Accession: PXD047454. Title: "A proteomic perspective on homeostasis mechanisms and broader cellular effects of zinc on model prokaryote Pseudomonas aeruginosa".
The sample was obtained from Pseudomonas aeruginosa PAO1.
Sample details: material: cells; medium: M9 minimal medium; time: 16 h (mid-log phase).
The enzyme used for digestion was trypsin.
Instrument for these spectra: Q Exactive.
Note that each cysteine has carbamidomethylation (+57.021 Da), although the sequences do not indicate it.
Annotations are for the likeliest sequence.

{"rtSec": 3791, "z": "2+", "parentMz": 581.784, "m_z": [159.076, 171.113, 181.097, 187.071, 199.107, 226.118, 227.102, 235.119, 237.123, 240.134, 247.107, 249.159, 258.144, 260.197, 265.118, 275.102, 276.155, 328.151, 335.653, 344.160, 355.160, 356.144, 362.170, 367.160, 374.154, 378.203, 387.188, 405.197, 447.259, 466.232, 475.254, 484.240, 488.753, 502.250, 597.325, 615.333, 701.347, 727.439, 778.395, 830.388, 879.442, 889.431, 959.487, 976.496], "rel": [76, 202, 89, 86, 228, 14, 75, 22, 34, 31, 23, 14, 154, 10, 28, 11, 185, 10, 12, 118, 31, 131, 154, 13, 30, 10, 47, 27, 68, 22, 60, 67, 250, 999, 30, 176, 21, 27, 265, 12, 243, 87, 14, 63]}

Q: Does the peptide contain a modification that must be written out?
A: None.

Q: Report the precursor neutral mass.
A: 1161.553 Da, found by subtracting 1.00728 from the m/z and multiplying the difference by 2.

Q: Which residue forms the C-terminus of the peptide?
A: K (lysine).

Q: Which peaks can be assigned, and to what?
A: 159.076 a(2), 171.113 int PT-28, 181.097 int PT-18, 187.071 b(2), 199.107 int PT, 227.102 int PE, 237.123 int TY-28, 247.107 int TY-18, 258.144 y(2)-18, 265.118 int TY, 276.155 y(2), 344.160 int PTY-18, 356.144 int PEE, 362.170 int PTY, 367.160 b(4)-18, 378.203 int TYI, 387.188 y(3)-18, 405.197 y(3), 475.254 int PTYI, 484.240 y(4)-18, 488.753 y(8)^2, 502.250 y(4), 597.325 y(5)-18, 615.333 y(5), 701.347 int PTYIPE, 778.395 y(6), 879.442 y(7), 976.496 y(8)

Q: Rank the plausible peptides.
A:
1. ADPTYIPEEK: near certain, 99%

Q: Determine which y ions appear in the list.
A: y2, y3, y4, y5, y6, y7 and y8.

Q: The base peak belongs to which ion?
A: Ion: y(4). m/z: 502.250. Corresponds to the last 4 residues (PEEK), charge 1+.

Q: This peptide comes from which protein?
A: Uncharacterized protein PA1579 (PA1579, Q9I3D8), residues 130 to 139.

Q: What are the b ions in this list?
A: b2.